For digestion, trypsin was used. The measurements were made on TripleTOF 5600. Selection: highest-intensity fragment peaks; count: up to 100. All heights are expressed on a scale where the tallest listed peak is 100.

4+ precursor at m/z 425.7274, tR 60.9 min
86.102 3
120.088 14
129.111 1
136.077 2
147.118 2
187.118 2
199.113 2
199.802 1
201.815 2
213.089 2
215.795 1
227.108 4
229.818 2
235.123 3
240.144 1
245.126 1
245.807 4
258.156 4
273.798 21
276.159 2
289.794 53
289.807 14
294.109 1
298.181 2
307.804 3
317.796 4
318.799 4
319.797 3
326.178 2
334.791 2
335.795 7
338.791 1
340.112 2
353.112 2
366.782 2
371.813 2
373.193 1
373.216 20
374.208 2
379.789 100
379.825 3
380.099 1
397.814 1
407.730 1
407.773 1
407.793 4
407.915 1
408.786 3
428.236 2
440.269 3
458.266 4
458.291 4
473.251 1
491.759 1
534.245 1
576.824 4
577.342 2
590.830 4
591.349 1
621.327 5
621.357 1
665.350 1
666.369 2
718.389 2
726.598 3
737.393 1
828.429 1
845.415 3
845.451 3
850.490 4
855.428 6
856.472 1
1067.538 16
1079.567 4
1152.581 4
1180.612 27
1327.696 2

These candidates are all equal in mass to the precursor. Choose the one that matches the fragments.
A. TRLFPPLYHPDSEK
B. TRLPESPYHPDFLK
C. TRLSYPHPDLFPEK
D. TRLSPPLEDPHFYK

Which one? C, TRLSYPHPDLFPEK. b and y ion matches: 4 for A, 3 for B, 17 for C and 4 for D.

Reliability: 99%
Peak annotations:
136.077 immonium Y
147.118 y1
240.144 b2-H2O
258.156 b2
276.159 y2
326.178 int PDL
373.216 y3
428.236 b7(2+)
440.269 b4-H2O
458.266 b4
473.251 int PDLF
491.759 y8(2+)
590.830 b10(2+)
621.327 b5
665.350 y11(2+)
718.389 b6
828.429 y7-NH3
845.451 y7
855.428 b7
1067.538 b9
1079.567 y9
1180.612 b10
1327.696 b11